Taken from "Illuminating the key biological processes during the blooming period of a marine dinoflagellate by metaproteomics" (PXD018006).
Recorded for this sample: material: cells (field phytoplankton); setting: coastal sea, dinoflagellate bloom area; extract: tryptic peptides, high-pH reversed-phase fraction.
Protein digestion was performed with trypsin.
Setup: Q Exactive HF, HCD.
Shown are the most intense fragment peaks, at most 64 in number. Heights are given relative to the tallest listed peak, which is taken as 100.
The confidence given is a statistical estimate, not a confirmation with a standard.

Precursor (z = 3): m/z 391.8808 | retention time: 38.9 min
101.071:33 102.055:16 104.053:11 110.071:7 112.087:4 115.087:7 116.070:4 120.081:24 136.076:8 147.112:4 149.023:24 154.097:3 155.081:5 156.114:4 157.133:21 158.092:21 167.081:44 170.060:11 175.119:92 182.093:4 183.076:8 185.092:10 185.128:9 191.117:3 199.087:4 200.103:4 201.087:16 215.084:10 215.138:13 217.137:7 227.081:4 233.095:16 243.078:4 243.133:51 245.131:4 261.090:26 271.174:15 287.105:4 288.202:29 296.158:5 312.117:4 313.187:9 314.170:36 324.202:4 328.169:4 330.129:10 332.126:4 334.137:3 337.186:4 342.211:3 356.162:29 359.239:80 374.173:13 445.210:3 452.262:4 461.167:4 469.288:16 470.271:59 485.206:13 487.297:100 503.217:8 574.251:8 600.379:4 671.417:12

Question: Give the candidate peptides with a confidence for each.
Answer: {"EMLEAIQALR": "99%"}

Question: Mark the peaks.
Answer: {"y1": 175.12, "y2": 288.20, "y3": 359.24, "y4": 487.30, "y5": 600.38, "y6": 671.42, "b2": 261.09, "b3": 374.17, "b4": 503.22, "b5": 574.25, "y1-17": 158.09, "y2-17": 271.17, "y3-17": 342.21, "y4-18": 469.29, "y4-17": 470.27, "b2-18": 243.08, "b3-18": 356.16, "b4-18": 485.21, "a1": 102.06, "a2": 233.10, "internal AI-28": 157.13, "internal EA-18": 183.08, "internal AI": 185.13, "internal QA": 200.10, "internal EA": 201.09, "internal LE-28": 215.14, "internal ML-28": 217.14, "internal LE": 243.13, "internal ML": 245.13, "internal LEA-18": 296.16, "internal AIQ": 313.19, "internal LEA": 314.17, "internal MLEA": 445.21, "imm. Q": 101.07, "imm. M": 104.05, "imm. R-17": 112.09}

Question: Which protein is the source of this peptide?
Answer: Uncharacterized protein (PCOR1329_LOCUS43130, A0ABN9TWZ5, Prorocentrum cordatum), residues 85 to 94; it is shared, with other genes numbering 2.